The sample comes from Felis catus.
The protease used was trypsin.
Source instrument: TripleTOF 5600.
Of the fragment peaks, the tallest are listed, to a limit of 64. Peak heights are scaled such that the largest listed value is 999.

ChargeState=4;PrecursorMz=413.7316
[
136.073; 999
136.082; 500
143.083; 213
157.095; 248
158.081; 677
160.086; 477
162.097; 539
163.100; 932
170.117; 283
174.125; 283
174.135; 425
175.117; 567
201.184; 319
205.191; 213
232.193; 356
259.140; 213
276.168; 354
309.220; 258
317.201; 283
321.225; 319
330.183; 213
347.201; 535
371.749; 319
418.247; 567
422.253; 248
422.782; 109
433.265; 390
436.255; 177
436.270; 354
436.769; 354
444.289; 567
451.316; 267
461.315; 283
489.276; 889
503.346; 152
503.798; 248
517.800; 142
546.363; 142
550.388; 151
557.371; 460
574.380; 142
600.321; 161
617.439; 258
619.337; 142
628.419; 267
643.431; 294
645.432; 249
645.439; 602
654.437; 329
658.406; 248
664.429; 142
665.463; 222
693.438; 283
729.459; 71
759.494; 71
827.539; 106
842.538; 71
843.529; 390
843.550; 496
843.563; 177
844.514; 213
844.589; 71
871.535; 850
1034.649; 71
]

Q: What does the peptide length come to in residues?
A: It has 12 residues.

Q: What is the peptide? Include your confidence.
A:
  (itraq8)-RLAPEYEAAATR - confident

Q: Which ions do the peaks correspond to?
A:
| m/z | ion |
|---|---|
| 136.073 | imm(Y) |
| 175.117 | y1 |
| 259.140 | y2-NH3 |
| 276.168 | y2 |
| 330.183 | y3-NH3 |
| 347.201 | y3 |
| 371.749 | b4++ |
| 418.247 | y4 |
| 436.270 | b5++ |
| 436.769 | b5++ isotope |
| 461.315 | b1 |
| 489.276 | y5 |
| 517.800 | b6++ |
| 557.371 | b2-NH3 |
| 600.321 | y6-H2O |
| 617.439 | a3 |
| 628.419 | b3-NH3 |
| 645.432 | b3 |
| 871.535 | b5 |

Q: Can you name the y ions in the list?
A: y1, y2, y3, y4 and y5.

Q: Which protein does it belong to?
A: Protein disulfide-isomerase (PDIA3, A0ABI8ACP4), residues 62 to 73.

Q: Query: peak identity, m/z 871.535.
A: The m/z 871.535 peak is b5, meaning the first 5 residues (RLAPE), charge 1+.